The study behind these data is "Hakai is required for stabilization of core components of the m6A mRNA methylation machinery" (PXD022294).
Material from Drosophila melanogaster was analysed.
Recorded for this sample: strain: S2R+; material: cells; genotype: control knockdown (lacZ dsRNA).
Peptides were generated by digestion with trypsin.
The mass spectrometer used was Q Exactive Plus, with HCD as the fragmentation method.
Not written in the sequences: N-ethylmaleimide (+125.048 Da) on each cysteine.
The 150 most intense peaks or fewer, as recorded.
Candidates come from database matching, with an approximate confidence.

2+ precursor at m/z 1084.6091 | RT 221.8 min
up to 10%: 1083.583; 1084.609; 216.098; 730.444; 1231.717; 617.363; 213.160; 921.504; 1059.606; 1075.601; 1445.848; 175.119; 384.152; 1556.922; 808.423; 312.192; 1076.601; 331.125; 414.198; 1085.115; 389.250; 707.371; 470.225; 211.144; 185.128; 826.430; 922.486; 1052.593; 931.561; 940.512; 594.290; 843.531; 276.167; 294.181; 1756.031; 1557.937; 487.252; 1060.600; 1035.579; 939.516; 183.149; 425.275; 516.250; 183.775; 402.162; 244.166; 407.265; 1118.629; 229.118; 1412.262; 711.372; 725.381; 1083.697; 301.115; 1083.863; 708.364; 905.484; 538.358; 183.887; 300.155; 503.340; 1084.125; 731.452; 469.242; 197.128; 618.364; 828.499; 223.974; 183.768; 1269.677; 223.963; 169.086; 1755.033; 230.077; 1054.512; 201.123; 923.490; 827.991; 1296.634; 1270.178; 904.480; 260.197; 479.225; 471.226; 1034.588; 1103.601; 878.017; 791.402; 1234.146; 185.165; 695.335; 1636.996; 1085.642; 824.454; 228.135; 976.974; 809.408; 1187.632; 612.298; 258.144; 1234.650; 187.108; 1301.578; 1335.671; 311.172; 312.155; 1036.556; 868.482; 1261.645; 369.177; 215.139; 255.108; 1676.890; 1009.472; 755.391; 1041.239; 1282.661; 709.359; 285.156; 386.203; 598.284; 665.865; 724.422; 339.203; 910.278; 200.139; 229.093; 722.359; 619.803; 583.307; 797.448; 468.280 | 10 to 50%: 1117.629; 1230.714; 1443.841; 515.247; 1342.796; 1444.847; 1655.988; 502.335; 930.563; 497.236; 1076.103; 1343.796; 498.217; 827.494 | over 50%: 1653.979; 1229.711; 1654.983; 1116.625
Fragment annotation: 175.119 = y1 | 183.149 = int. PI-28 | 185.128 = b2 | 197.128 = int. IT-18 | 201.123 = int. SL | 211.144 = int. PI | 215.139 = int. IT | 216.098 = int. NT | 229.118 = int. LD | 230.077 = int. DN | 276.167 = y2 | 294.181 = int. TPI-18 | 300.155 = b3 | 301.115 = int. ADN | 312.192 = int. TPI | 331.125 = int. DNT | 386.203 = a4 | 389.250 = y3 | 402.162 = int. ADNT | 414.198 = b4 | 425.275 = int. PITI | 487.252 = a5 | 497.236 = b5-18 | 498.217 = b5-17 | 502.335 = y4 | 503.340 = y4 13C | 515.247 = b5 | 516.250 = b5 13C | 538.358 = int. PITIL | 594.290 = b6-18 | 612.298 = b6 | 617.363 = y5 | 618.364 = y5 13C | 707.371 = b7-18 | 725.381 = b7 | 730.444 = y6 | 731.452 = y6 13C | 808.423 = b8-18 | 809.408 = b8-17 | 826.430 = b8 | 827.494 = y15^2 | 827.991 = y15^2 13C | 828.499 = y15^2 13C2 | 843.531 = y7 | 878.017 = y16^2 | 921.504 = b9-18 | 922.486 = b9-17 | 923.490 = b9-17 13C | 930.563 = y8 | 931.561 = y8 13C | 939.516 = b9 | 940.512 = b9 13C | 1034.588 = b10-18 | 1035.579 = b10-17 | 1052.593 = b10 | 1059.606 = y9 | 1060.600 = y9 13C | 1075.601 = precursor-18^2 | 1076.103 = precursor-17^2 | 1076.601 = precursor-17^2 13C | 1084.609 = precursor^2 | 1085.115 = precursor^2 13C | 1116.625 = y10 | 1117.629 = y10 13C | 1118.629 = y10 13C2 | 1229.711 = y11 | 1230.714 = y11 13C | 1231.717 = y11 13C2 | 1342.796 = y12 | 1343.796 = y12 13C | 1443.841 = y13 | 1444.847 = y13 13C | 1445.848 = y13 13C2 | 1556.922 = y14 | 1557.937 = y14 13C | 1653.979 = y15 | 1654.983 = y15 13C | 1655.988 = y15 13C2 | 1755.033 = y16 | 1756.031 = y16 13C
ID: LADNTPITILGESLLDLLTR (99%)
Bonds covered: 18 of 19
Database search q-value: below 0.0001
Protein: RE28271p (Dmel\CG5726, Q7JRH5)
Protein positions: 202-221
Precursor neutral mass: 2167.204 Da
Order taken from the database: L1-A2